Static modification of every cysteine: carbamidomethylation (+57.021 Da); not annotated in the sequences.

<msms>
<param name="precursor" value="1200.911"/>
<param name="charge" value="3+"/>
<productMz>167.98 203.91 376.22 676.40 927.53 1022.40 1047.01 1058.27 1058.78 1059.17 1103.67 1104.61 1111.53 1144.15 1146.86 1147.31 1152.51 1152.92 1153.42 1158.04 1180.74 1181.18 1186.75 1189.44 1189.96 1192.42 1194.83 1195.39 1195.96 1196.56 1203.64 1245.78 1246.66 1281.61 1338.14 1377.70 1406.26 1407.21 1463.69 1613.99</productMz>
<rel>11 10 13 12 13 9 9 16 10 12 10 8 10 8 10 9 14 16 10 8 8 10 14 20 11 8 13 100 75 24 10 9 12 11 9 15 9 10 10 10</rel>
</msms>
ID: LTVDKSRWQQGNVFSCSVMHEALHNHYTQK
Assignment confidence: 90%
Runners-up: none close
Theoretical neutral mass: 3599.7150 Da; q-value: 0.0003
Peaks accounted for: {"y3+": 376.22, "y5+": 676.40, "y7+": 927.53, "b18++": 1047.01, "y26+++": 1058.27, "b19-H2O++ or b28-H2O+++": 1103.67, "y9+": 1111.53, "b29+++": 1152.51, "b20++": 1181.18, "precursor-H2O+++": 1195.39, "b21++": 1245.78, "b23++": 1338.14, "y11+": 1377.70, "b24++": 1406.26, "b25++": 1463.69}

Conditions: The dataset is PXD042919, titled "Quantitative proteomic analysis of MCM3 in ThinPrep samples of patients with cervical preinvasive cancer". This sample is of Homo sapiens origin. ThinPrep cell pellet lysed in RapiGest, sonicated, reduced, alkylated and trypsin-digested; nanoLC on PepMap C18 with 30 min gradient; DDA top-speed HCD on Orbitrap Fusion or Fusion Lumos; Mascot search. The sample: material: cervical cytology cells (ThinPrep liquid-based sample); method: Orbitrap Fusion, DDA. enzyme=trypsin. MS2 resolution: low (0.5 m/z tolerance).